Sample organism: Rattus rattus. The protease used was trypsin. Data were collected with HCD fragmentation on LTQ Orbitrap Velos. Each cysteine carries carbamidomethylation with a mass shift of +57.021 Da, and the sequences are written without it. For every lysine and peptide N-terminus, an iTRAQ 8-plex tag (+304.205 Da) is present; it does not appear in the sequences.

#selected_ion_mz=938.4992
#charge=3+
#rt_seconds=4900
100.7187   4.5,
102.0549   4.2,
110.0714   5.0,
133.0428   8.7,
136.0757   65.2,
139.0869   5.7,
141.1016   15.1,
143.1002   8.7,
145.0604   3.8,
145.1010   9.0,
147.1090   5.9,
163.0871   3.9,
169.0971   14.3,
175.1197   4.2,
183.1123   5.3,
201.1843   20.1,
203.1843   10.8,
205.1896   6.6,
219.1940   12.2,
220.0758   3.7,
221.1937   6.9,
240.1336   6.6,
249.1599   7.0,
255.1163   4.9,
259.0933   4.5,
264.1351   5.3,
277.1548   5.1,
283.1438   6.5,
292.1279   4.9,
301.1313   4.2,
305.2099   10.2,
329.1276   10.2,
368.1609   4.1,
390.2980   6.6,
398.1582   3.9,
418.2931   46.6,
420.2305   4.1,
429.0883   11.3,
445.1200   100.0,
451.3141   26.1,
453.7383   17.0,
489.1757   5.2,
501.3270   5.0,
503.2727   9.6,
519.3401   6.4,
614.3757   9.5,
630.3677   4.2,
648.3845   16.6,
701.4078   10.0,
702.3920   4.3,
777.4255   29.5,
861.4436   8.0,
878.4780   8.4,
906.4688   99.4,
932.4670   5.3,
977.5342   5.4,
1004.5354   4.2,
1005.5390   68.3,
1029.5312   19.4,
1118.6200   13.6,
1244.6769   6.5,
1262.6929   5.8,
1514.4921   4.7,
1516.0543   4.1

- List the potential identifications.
    ITEEEVISGFYLVPACSYK (confidence 99%)

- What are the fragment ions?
  906.4688	b5+
1005.5390	b6+
136.0757	Imm-Y
418.2931	b1+
777.4255	b4+
451.3141	y1+
1029.5312	y6+
648.3845	b3+
141.1016	int(PA-CO)
169.0971	int(PA)
1118.6200	b7+
305.2099	whole tag
329.1276	int(PAC)
701.4078	y3+
614.3757	y2+
133.0428	Imm-C(cam)
878.4780	a5+
861.4436	y4+
249.1599	int(YL-CO)
390.2980	a1+
1244.6769	b9-H2O+
519.3401	b2+
1262.6929	b9+
977.5342	a6+
932.4670	y5+
489.1757	int(TEEE)
277.1548	int(YL)
501.3270	b2-H2O+
292.1279	int(SGF)
259.0933	int(EE)
630.3677	b3-H2O+
102.0549	Imm-E
368.1609	int(GFY)
145.0604	int(SG)

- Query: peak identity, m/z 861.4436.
  m/z 861.4436, ion y4+, the last 4 residues (CSYK), charge 1+.

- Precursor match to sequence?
  m/z calculated: 938.5012. Resulting error: -2.2 ppm.

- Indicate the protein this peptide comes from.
  Nucleotidyltransferase MB21D2 (Mb21d2, D4ACS3, Rattus norvegicus), residues 262 to 280.